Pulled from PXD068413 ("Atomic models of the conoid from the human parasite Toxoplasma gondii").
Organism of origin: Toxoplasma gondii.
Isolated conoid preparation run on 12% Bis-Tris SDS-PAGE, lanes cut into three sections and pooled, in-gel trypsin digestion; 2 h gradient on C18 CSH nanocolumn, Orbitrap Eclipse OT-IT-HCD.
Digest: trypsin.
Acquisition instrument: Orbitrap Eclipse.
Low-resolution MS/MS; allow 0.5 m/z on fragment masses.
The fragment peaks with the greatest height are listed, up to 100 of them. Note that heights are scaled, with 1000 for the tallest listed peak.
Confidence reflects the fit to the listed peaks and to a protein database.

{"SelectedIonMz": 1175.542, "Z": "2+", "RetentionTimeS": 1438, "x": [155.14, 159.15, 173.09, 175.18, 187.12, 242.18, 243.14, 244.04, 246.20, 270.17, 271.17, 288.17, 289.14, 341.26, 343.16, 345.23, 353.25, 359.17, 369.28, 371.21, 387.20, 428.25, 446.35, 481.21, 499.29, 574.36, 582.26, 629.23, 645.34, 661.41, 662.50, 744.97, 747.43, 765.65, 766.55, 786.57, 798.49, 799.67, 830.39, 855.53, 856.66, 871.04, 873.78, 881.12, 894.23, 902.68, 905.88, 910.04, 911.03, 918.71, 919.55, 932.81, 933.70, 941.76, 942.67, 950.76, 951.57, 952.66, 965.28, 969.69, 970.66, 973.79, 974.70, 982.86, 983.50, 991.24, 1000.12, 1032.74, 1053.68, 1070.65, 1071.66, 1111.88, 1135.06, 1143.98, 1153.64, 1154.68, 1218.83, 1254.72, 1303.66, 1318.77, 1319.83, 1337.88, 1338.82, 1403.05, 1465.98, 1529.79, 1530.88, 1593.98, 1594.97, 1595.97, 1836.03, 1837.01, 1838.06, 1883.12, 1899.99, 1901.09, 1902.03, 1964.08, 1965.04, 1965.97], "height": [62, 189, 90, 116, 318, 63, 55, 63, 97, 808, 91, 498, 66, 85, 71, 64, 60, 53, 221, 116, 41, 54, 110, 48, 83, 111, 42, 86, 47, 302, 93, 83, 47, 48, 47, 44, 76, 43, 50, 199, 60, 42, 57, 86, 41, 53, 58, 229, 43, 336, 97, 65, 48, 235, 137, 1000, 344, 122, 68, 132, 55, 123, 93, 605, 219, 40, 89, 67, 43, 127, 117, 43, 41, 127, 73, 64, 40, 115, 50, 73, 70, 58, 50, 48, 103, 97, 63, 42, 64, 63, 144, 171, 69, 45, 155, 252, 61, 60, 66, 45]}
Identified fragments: 175.18 [y1], 246.20 [y2], 345.23 [y3], 446.35 [y4], 574.36 [y5], 661.41 [y6], 798.49 [y7], 855.53 [y8], 969.69 [y9], 1070.65 [y10], 1318.77 [y12], 982.86 [y19(2+)], 187.12 [b2], 288.17 [b3], 387.20 [b4], 428.25 [y4-18], 270.17 [b3-18], 369.28 [b4-18], 159.15 [a2], 786.57 [a9], 662.50 [y6 iso1], 799.67 [y7 iso1], 856.66 [y8 iso1], 970.66 [y9 iso1], 1319.83 [y12 iso1]
Likeliest peptide: SVTVPGSEGAM[+15.9949]TM[+15.9949]TNGHSQTVAR
Estimated confidence: 99%
PTMs: oxidation on M11 and oxidation on M13
Calculated monoisotopic mass: 2349.0689 Da
Intensity explained: 37%
Backbone bonds with an ion: 14 of 22
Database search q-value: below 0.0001
Protein: ATP synthase, putative (TGME49_226000, A0A125YRE3)
Position in protein: 64-86
Measured neutral mass: 2349.069 Da
Order not shown by the fragments: S1-V2, P5-M11, T12-M13